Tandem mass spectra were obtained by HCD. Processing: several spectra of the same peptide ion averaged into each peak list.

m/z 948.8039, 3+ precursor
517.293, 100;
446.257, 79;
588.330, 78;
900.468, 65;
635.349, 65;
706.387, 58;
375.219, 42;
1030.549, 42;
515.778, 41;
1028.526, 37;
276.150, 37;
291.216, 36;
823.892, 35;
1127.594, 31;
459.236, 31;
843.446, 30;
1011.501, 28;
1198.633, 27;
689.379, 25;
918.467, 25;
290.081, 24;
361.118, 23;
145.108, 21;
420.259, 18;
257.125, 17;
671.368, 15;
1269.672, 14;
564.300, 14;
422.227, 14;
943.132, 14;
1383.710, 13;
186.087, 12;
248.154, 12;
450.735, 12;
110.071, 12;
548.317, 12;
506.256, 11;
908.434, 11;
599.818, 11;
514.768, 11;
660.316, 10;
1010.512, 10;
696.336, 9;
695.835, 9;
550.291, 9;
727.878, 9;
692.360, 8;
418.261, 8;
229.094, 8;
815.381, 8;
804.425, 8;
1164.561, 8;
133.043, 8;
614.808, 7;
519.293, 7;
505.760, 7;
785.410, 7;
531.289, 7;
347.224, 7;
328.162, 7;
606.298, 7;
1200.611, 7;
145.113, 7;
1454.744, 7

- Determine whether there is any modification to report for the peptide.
  Yes: an iTRAQ 4-plex tag on the N-terminus, carbamidomethylation on C10 and an iTRAQ 4-plex tag on K25.

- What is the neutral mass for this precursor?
  Multiplying (m/z − 1.00728) by 3 gives a neutral mass of 2843.390 Da.

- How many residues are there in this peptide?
  25 amino acid residues.

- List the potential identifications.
  1. (+144.10)-MVAAATNNLC(+57.02)EAANAAVQGHASQEK(+144.10) 0.99

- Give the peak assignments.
  291.216 [y1], 420.259 [y2], 548.317 [y3], 635.349 [y4], 706.387 [y5], 843.446 [y6], 422.227 [y6^2], 900.468 [y7], 450.735 [y7^2], 1028.526 [y8], 514.768 [y8^2], 1127.594 [y9], 564.300 [y9^2], 1198.633 [y10], 599.818 [y10^2], 1269.672 [y11], 1383.710 [y12], 692.360 [y12^2], 1454.744 [y13], 727.878 [y13^2], 1164.561 [y21^2], 276.150 [b1], 375.219 [b2], 446.257 [b3], 517.293 [b4], 588.330 [b5], 689.379 [b6], 1030.549 [b9], 531.289 [y3-NH3], 1010.512 [y8-H2O], 1011.501 [y8-NH3], 505.760 [y8-H2O^2], 506.256 [y8-NH3^2], 671.368 [b6-H2O], 785.410 [b7-H2O], 248.154 [a1], 347.224 [a2], 418.261 [a3], 943.132 [precursor-NH3^3], 186.087 [internal AN], 229.094 [internal NN], 257.125 [internal AAN], 290.081 [internal C(+57.02)E], 328.162 [internal AANA], 361.118 [internal C(+57.02)EA], 110.071 [Imm-H], 133.043 [Imm-C(cam)], 145.108 [cleaved tag]

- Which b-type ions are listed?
  b1, b2, b3, b4, b5, b6 and b9.

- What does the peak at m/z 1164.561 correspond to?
  For m/z 1164.561, the assignment is y21^2: the last 21 residues (ATNNLCEAANAAVQGHASQEK), charge 2+.

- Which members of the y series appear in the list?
  y1, y2, y3, y4, y5, y6, y7, y8, y9, y10, y11, y12, y13 and y21.